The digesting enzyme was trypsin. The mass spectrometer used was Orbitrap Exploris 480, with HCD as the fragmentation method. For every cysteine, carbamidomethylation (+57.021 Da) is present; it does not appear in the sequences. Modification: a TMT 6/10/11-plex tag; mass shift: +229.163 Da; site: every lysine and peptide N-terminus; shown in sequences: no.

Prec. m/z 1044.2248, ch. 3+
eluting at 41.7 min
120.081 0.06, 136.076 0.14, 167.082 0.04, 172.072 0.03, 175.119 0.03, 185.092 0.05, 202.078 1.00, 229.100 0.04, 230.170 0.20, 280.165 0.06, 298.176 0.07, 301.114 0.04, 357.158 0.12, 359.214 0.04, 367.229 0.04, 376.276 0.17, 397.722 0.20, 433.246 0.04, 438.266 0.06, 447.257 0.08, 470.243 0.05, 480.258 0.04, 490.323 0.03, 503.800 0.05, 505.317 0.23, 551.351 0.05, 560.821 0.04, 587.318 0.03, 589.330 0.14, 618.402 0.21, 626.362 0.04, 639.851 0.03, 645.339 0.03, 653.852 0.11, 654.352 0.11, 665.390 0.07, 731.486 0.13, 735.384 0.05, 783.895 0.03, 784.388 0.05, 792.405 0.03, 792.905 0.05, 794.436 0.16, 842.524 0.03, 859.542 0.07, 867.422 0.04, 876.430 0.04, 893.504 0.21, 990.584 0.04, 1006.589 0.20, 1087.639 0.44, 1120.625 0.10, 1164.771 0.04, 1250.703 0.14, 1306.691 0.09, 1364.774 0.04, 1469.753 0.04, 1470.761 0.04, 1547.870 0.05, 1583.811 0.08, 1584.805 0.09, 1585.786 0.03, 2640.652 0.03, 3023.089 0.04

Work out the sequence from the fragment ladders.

Precursor m/z = 1044.2248, charge = 3+, neutral mass = 3129.653 Da.

The y ladder begins at 19.018 (water plus a proton) and is read from the C-terminus:
y1 376.276: +357.258 = K(+229.16)
y2 505.317: +129.041 = E
y3 618.402: +113.085 = L/I
y4 731.486: +113.084 = L/I
y5 859.542: +128.056 = Q
y6 990.584: +131.042 = M
y7 1087.639: +97.055 = P
y8 1250.703: +163.064 = Y
y 1547.870: +297.167 = a gap, not read here
Taking the last y ion from MH+ leaves 1582.79 = a gap, not read here

Beginning at a proton (1.007), read the b ions from the N-terminus:
b1 367.229: +366.222 = H with the terminal +229.16
b2 438.266: +71.037 = A
b3 551.351: +113.085 = L/I
b4 665.390: +114.039 = N
b5 794.436: +129.046 = E
b6 893.504: +99.068 = V
b7 1006.589: +113.085 = L/I
b8 1120.625: +114.036 = N
b 1306.691: +186.066 = a gap that may be W, or A + D, or E + G (this step gives no order)
b 1469.753: +163.062 = Y
b 1583.811: +114.058 = N

From these steps alone: HALNEVLN[186.066 Da]YN[297.167 Da]YPMQLLEK. L stands for leucine or isoleucine, which have the same mass.

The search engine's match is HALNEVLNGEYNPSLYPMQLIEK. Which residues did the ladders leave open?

186.066 = GE (calculated 186.064)
297.167 = PSL (calculated 297.169)
Its calculated mass is 3129.657 Da, and the precursor gives 3129.653.

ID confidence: secure
Marked peaks: immonium Y (136.08) | PS-H2O internal (167.08) | NG internal (172.07) | PS internal (185.09) | PM internal (229.10) | intact tag (230.17) | PSL-H2O internal (280.17) | PSL internal (298.18) | NGE internal (301.11) | PMQ internal (357.16) | b1 (367.23) | y1 (376.28) | b5 2+ (397.72) | b2 (438.27) | b6 2+ (447.26) | PMQL internal (470.24) | b7 2+ (503.80) | y2 (505.32) | b3 (551.35) | b8 2+ (560.82) | b9 2+ (589.33) | y3 (618.40) | b10-NH3 2+ (645.34) | b10 2+ (653.85) | b10 2+ 13C (654.35) | b4 (665.39) | y4 (731.49) | b11 2+ (735.38) | b12-NH3 2+ (783.90) | b12 2+ (792.41) | b12 2+ 13C (792.91) | b5 (794.44) | y5-NH3 (842.52) | y5 (859.54) | b6 (893.50) | y6 (990.58) | b7 (1006.59) | y7 (1087.64) | b8 (1120.63) | y8 (1250.70) | b10 (1306.69) | b11 (1469.75) | b11 13C (1470.76) | y11 (1547.87) | b12 (1583.81) | b12 13C (1584.81)